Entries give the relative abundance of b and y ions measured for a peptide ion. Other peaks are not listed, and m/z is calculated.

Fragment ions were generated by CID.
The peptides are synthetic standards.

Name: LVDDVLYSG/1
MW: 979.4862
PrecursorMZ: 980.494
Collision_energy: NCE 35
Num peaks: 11
326.135 10 y3
328.187 30 b3
439.219 20 y4
443.214 110 b4
538.287 70 y5
542.282 160 b5
653.314 10 y6
655.366 410 b6
768.341 20 y7
818.429 999 b7
905.461 629 b8

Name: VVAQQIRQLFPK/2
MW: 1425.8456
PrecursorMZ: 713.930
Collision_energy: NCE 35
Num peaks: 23
244.166 230 y2
270.181 10 b3
391.234 90 y3
398.240 10 b4
462.275 70 b8^2
518.817 30 b9^2
526.298 20 b5
579.343 30 y9^2
592.351 30 b10^2
614.862 80 y10^2
632.377 30 y5
639.382 20 b6
640.877 20 b11^2
664.396 30 y11^2
788.478 70 y6
795.484 50 b7
901.562 50 y7
923.542 50 b8
1029.620 40 y8
1036.626 270 b9
1157.679 20 y9
1183.695 999 b10
1228.716 30 y10

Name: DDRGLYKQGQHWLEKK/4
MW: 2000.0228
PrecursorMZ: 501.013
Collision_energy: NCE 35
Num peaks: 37
147.113 40 y1
222.596 20 b4^2
275.208 160 y2
352.211 120 y5^2
385.209 20 y9^3
387.162 60 b3
404.250 50 y3
420.740 50 y6^2
424.717 230 b7^2
427.907 70 y10^3
433.546 150 b11^3
444.184 210 b4
482.261 140 y11^3
484.769 60 y7^2
488.746 90 b8^2
495.573 40 b12^3
513.280 70 y8^2
517.334 240 y4
533.267 130 b13^3
538.963 30 y13^3
557.268 210 b5
576.281 819 b14^3
581.286 90 b10^2
590.997 70 y14^3
618.980 829 b15^3
629.339 50 y15^3
641.357 150 y10^2
649.815 999 b11^2
703.414 150 y5
720.331 310 b6
722.888 20 y11^2
742.855 70 b12^2
799.397 210 b13^2
807.941 20 y13^2
840.473 10 y6
848.426 110 b7
863.918 609 b14^2

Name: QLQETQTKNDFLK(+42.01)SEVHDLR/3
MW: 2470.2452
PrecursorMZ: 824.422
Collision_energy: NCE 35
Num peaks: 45
270.648 30 y4^2
288.203 699 y2
320.182 10 y5^2
370.208 30 b3
384.704 20 y6^2
403.230 80 y3
428.220 50 y7^2
499.251 10 b4
513.272 70 y8^2
540.289 220 y4
569.814 40 y9^2
593.789 10 b10^2
600.299 20 b5
639.357 170 y5
643.349 140 y10^2
667.323 20 b11^2
700.862 50 y11^2
723.865 20 b12^2
728.357 30 b6
757.884 70 y12^2
768.400 140 y6
808.918 60 b13^2
829.405 10 b7
852.434 20 b14^2
855.432 460 y7
872.455 210 y14^2
916.955 10 b15^2
936.484 110 y15^2
957.500 80 b8
966.489 10 b16^2
987.008 370 y16^2
1025.537 270 y8
1035.019 60 b17^2
1051.529 270 y17^2
1092.532 999 b18^2
1115.559 370 y18^2
1138.621 90 y9
1149.074 60 b19^2
1172.101 30 y19^2
1186.570 40 b10
1285.690 30 y10
1333.638 20 b11
1400.717 10 y11
1446.722 120 b12
1514.760 10 y12

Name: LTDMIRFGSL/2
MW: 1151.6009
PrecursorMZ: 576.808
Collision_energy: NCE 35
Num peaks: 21
215.139 210 b2
219.134 140 y2
276.155 70 y3
290.166 60 y5^2
330.166 230 b3
412.228 50 y7^2
423.224 290 y4
439.234 80 b7^2
461.206 280 b4
467.744 170 b8^2
469.742 70 y8^2
511.260 500 b9^2
520.266 270 y9^2
692.409 639 y6
730.392 609 b6
823.449 300 y7
877.460 170 b7
934.482 200 b8
938.476 999 y8
1021.514 110 b9
1039.524 130 y9

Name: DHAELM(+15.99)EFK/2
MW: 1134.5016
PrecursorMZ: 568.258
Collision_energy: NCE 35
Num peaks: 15
253.093 642 b2
294.181 238 y2
324.130 166 b3
342.175 48 y5^2
421.671 71 b7^2
442.215 48 y7^2
453.173 190 b4
495.205 48 b8^2
510.745 690 y8^2
683.343 190 y5
713.292 71 b6
812.386 380 y6
842.335 238 b7
883.423 999 y7
989.403 95 b8

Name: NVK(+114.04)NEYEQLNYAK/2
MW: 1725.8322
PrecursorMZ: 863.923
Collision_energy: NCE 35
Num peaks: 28
381.213 100 y3
433.224 10 y7^2
456.257 230 b3
495.256 150 y4
496.228 30 b7^2
514.756 10 y8^2
560.257 370 b8^2
570.299 60 b4
608.340 190 y5
616.799 30 b9^2
636.299 40 y10^2
673.820 40 b10^2
699.342 110 b5
736.399 230 y6
755.352 50 b11^2
757.368 999 y11^2
790.871 90 b12^2
806.902 460 y12^2
991.448 80 b7
1028.505 290 y8
1119.506 629 b8
1157.547 160 y9
1232.591 60 b9
1271.590 450 y10
1346.634 80 b10
1509.697 40 b11
1513.728 60 y11
1580.734 50 b12